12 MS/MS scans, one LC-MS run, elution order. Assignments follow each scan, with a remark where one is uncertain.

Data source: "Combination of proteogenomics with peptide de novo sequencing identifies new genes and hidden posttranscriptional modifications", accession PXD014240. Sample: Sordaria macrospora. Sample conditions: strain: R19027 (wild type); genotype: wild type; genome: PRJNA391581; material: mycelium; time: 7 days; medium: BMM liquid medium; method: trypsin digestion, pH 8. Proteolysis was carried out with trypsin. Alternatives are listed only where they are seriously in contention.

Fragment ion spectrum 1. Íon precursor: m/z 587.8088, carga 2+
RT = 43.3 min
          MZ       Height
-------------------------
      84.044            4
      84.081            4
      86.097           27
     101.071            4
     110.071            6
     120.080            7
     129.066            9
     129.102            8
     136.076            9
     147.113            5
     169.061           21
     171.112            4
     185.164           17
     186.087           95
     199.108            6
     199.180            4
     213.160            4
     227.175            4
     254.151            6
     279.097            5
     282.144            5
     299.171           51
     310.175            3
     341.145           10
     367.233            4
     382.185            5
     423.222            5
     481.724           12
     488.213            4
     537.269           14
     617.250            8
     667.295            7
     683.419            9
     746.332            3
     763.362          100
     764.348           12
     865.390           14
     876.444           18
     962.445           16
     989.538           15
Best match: GQLLPENFEK
Probability: 0.99
Next best: none found
Modified residues: none
Matched intensity: 73%
Bond coverage: 6 of 9
Explained peaks: 84.04 E-H2O immonium, 84.08 K-NH3 immonium, 86.10 L/I immonium, 101.07 Q immonium, 120.08 F immonium, 129.10 y1-H2O, 147.11 y1, 169.06 b2-NH3, 186.09 b2, 199.18 internal LL-CO, 227.18 internal LL, 282.14 b3-NH3, 299.17 b3, 341.15 internal PEN, 382.19 y6++, 423.22 y3, 488.21 internal PENF, 537.27 y4, 746.33 y6-NH3, 763.36 y6, 876.44 y7, 989.54 y8

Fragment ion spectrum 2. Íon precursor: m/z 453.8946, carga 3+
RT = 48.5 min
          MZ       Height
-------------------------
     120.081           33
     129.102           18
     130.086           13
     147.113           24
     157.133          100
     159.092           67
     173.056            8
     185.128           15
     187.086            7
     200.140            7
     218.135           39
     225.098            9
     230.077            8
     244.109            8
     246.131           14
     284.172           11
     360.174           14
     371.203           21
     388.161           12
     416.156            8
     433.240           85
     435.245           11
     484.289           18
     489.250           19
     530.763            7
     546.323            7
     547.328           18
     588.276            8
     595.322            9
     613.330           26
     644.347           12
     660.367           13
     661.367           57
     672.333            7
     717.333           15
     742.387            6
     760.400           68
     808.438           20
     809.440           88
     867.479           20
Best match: AIDGGWFEISHK
Probability: 0.99
Next best: none found
Modified residues: none
Matched intensity: 51%
Bond coverage: 8 of 11
Explained peaks: 120.08 F immonium, 129.10 y1-H2O, 130.09 y1-NH3, 147.11 y1, 157.13 a2, 159.09 W immonium, 173.06 internal DG, 185.13 b2, 225.10 internal SH, 230.08 internal DGG, 244.11 internal GW, 284.17 y2, 371.20 y3, 416.16 internal DGGW, 484.29 y4, 530.76 y9++, 588.28 y10++, 595.32 y5-H2O, 613.33 y5, 742.39 y6-H2O, 760.40 y6

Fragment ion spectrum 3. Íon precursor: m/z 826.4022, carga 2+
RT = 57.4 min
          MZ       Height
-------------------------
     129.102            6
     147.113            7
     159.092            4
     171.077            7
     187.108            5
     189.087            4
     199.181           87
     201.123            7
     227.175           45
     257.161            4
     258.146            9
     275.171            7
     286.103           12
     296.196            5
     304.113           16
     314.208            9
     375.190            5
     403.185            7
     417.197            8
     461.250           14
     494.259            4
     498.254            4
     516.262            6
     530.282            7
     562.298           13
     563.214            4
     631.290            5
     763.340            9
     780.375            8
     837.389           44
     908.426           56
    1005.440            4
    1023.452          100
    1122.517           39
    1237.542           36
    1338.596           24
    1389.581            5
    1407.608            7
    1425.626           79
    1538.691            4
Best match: ILSTDVDAGW[Dioxidation]TWQK
Probability: 0.90
Next best: none found
Modified residues: dioxidation on W10
Matched intensity: 93%
Bond coverage: 11 of 13
Explained peaks: 129.10 y1-H2O, 147.11 y1, 159.09 W immonium, 171.08 internal ST-H2O, 189.09 internal ST, 199.18 a2, 201.12 internal LS, 227.18 b2, 257.16 y2-H2O, 258.15 y2-NH3, 275.17 y2, 286.10 internal STD-H2O, 296.20 b3-H2O, 304.11 internal STD, 314.21 b3, 403.19 internal STDV, 417.20 internal LSTD, 461.25 y3, 530.28 b5, 562.30 y4, 763.34 y5-NH3, 837.39 y6, 908.43 y7, 1005.44 y8-H2O, 1023.45 y8, 1122.52 y9, 1237.54 y10, 1338.60 y11, 1407.61 y12-H2O, 1425.63 y12

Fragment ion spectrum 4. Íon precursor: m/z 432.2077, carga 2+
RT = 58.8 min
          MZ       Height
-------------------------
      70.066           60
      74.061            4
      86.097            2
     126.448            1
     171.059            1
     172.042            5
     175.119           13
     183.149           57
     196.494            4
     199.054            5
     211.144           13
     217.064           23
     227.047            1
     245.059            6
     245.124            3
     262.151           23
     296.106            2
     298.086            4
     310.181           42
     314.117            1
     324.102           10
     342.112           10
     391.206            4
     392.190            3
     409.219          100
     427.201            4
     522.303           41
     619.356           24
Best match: C[Pyro-carbamidomethyl]TPIFSR
Probability: 0.75
Next best: none found
Explained peaks: 70.07 P immonium, 74.06 T immonium, 86.10 L/I immonium, 175.12 y1, 183.15 internal PI-CO, 211.14 internal PI, 217.06 a2, 227.05 b2-H2O, 245.06 b2, 245.12 y2-NH3, 262.15 y2, 310.18 y5++, 314.12 a3, 324.10 b3-H2O, 342.11 b3, 391.21 y3-H2O, 392.19 y3-NH3, 409.22 y3, 522.30 y4, 619.36 y5

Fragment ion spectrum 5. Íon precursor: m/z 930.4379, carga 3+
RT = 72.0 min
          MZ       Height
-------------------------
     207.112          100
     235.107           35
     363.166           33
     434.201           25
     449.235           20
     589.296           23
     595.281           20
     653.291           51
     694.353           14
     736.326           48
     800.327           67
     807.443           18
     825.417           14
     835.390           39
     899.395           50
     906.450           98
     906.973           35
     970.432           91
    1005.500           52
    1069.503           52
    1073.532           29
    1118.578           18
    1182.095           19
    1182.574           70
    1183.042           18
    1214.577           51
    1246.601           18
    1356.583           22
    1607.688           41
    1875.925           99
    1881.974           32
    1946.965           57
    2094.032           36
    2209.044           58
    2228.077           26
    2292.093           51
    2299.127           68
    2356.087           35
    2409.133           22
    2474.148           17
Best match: SFQAM[Oxidation]DFAPRPEDVIVAVMGM[Dioxidation]TGSGK
Probability: 0.65
Next best: SFQAM[Oxidation]DFAPRPEDVIVAVM[Dioxidation]GMTGSGK, 0.25
Explained peaks (top candidate): 207.11 a2, 235.11 b2, 363.17 b3, 434.20 b4, 449.24 y5, 595.28 internal PRPED, 694.35 internal PRPEDV, 800.33 y8, 899.40 y9, 970.43 y10, 1069.50 y11, 1182.57 y12, 1875.93 y18, 1946.97 y19, 2094.03 y20, 2209.04 y21, 2292.09 y22-CH4SO, 2356.09 y22, 2409.13 y23-H2O

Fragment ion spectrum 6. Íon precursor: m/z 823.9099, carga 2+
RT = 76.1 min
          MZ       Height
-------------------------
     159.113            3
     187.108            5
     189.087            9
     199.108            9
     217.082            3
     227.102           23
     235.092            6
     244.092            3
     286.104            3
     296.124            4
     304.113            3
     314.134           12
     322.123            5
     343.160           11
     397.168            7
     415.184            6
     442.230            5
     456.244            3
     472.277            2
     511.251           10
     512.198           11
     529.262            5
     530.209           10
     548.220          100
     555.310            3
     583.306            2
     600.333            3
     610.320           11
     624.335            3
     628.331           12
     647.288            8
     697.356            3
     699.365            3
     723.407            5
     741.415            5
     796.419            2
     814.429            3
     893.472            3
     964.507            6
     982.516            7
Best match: SVVDQVISTAVPESTD
Probability: 0.99
Next best: none found
Modified residues: none
Matched intensity: 85%
Bond coverage: 8 of 15
Explained peaks: 159.11 a2, 187.11 b2, 189.09 internal ST, 199.11 internal PE-CO, 217.08 y2-H2O, 227.10 internal PE, 235.09 y2, 244.09 internal DQ, 296.12 internal PES-H2O, 304.11 y3-H2O, 314.13 internal PES, 322.12 y3, 343.16 internal VDQ, 415.18 internal PEST, 442.23 internal VVDQ, 456.24 internal DQVI, 511.25 b5-H2O, 529.26 b5, 530.21 y5-H2O, 548.22 y5, 600.33 a6, 610.32 b6-H2O, 628.33 b6, 647.29 y6, 723.41 b7-H2O, 741.42 b7, 982.52 b10-H2O

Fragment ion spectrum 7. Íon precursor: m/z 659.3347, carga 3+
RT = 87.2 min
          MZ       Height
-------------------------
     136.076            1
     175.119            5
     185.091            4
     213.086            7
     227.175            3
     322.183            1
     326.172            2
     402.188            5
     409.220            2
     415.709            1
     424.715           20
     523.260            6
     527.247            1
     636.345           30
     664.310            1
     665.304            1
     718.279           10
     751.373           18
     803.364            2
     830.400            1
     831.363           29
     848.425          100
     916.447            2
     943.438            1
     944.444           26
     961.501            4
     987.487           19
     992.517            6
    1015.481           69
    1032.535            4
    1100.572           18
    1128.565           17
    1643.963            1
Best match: EN[Ammonia-loss]GYRDIIAIPDLNSFR
Probability: 0.65
Next best: none found
Explained peaks: 136.08 Y immonium, 175.12 y1, 185.09 internal PD-CO, 213.09 internal PD, 227.18 internal II, 322.18 y2, 326.17 internal IPD, 409.22 y3, 415.71 y7-H2O++, 424.72 y7++, 523.26 y4, 527.25 internal PDLNS, 636.35 y5, 718.28 b6, 751.37 y6, 803.36 a7, 831.36 b7, 848.43 y7, 916.45 a8, 944.44 b8, 961.50 y8, 987.49 a9, 1015.48 b9, 1032.54 y9, 1100.57 a10, 1128.57 b10

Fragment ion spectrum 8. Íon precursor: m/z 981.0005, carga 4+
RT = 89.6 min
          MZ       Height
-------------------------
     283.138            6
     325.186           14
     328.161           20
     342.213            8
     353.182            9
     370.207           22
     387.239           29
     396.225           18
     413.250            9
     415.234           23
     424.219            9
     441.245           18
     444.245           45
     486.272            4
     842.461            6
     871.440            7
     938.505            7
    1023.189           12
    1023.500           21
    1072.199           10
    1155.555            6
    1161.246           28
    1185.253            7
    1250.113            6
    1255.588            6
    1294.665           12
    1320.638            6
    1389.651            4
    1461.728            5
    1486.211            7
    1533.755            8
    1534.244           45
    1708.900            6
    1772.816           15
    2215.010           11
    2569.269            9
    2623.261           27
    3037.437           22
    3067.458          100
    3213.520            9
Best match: ANALAPGLFPSELAAGLIGNRDPGTESFESPHFIPAQ[Deamidated]K
Probability: 0.55
Next best: none found
Explained peaks: 342.21 a4, 353.18 b4-NH3, 370.21 b4, 413.25 a5, 415.23 internal PGLF, 424.22 b5-NH3, 441.25 b5, 444.25 y4, 938.51 y8, 1155.56 y21-H2O++, 1320.64 y25++, 1533.76 y29++, 1772.82 y16, 2215.01 y20, 2569.27 y24, 2623.26 y25-NH3

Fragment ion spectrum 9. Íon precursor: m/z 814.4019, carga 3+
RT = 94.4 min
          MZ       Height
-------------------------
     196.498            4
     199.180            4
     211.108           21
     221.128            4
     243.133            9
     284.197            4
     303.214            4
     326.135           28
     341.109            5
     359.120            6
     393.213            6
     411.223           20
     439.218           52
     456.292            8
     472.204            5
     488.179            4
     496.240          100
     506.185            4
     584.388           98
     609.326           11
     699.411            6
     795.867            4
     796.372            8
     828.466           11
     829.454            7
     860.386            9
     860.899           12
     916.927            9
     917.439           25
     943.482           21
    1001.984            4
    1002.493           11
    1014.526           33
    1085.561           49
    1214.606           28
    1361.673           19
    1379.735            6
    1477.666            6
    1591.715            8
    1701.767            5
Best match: LN[Ammonia-loss]DLGLIENDFEAADEDPALRK
Probability: 0.75
Next best: none found
Explained peaks: 211.11 b2, 243.13 internal IE, 284.20 internal LGL, 303.21 y2, 326.14 b3, 341.11 internal END-H2O, 359.12 internal END, 411.22 a4, 439.22 b4, 472.20 internal IEND, 496.24 b5, 506.19 internal ENDF, 584.39 y5, 609.33 b6, 699.41 y6, 795.87 y14++, 828.47 y7, 860.39 y15++, 916.93 y16++, 943.48 y8, 1001.98 y18++, 1014.53 y9, 1085.56 y10, 1214.61 y11, 1361.67 y12, 1701.77 y15-H2O

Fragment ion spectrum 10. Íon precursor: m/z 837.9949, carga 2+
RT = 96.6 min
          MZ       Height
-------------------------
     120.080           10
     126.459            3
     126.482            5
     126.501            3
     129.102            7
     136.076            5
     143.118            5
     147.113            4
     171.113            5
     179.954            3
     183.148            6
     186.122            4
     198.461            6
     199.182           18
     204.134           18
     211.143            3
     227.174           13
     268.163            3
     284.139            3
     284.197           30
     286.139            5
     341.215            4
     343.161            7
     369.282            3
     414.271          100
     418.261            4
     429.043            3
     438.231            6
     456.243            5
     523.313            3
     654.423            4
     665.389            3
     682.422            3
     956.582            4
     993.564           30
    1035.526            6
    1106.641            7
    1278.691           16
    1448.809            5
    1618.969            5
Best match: ILGLGDLGVN[Ammonia-loss]GVGIPIGK
Probability: 0.35
Next best: none found
Explained peaks: 129.10 y1-H2O, 143.12 internal LG-CO, 147.11 y1, 171.11 internal LG, 183.15 internal IP-CO, 186.12 y2-H2O, 199.18 a2, 204.13 y2, 211.14 internal IP, 227.17 b2, 268.16 internal GIP, 284.20 b3, 286.14 internal LGD, 341.22 internal LGLG, 343.16 internal GLGD, 414.27 y4, 682.42 b7, 993.56 y11, 1106.64 y12, 1278.69 y14, 1448.81 y16

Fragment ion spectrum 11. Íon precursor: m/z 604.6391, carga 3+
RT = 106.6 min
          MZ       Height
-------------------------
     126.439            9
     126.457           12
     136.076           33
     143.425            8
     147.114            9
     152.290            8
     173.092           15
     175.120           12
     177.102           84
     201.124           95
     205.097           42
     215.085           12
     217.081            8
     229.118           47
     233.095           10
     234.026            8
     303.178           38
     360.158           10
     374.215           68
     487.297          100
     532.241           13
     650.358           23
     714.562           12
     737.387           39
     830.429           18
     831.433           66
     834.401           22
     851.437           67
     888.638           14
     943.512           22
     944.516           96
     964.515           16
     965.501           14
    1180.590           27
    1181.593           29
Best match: DLMTAVSELNSYLAGAR at M+1
Probability: 0.99
Next best: none found
Modified residues: none
Matched intensity: 62%
Bond coverage: 12 of 16
Explained peaks: 136.08 Y immonium, 173.09 internal TA, 175.12 y1, 201.12 a2, 215.09 internal MT-H2O, 217.08 internal SE, 229.12 b2, 233.10 internal MT, 303.18 y3, 360.16 b3, 374.22 y4, 487.30 y5, 532.24 b5, 650.36 y6, 737.39 y7, 834.40 y8-NH3, 851.44 y8, 964.52 y9, 1180.59 y11, 1181.59 y11 13C

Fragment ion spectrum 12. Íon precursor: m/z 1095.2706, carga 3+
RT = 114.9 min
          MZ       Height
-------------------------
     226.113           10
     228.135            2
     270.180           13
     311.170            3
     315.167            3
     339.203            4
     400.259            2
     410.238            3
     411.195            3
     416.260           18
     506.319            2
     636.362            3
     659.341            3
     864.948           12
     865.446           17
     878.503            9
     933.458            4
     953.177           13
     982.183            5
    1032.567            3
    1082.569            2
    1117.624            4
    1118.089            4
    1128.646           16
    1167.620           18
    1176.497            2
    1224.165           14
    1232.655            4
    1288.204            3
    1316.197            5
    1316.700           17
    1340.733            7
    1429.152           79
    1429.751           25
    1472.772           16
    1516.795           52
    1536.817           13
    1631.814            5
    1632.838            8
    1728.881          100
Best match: IVGASPQGQLVAAILHPN[Deamidated]GNIAEFLLQDGLAR
Probability: 0.85
Next best: none found
Modified residues: deamidation on N18
Matched intensity: 47%
Bond coverage: 10 of 31
Explained peaks: 270.18 b3, 410.24 b5-H2O, 411.20 internal PQGQ, 416.26 y4, 659.34 y6, 864.95 y16++, 865.45 y16++ 13C, 933.46 y17++, 1032.57 y9, 1118.09 b23-NH3++, 1232.66 y11, 1316.20 y25++, 1516.80 y14, 1631.81 y15, 1728.88 y16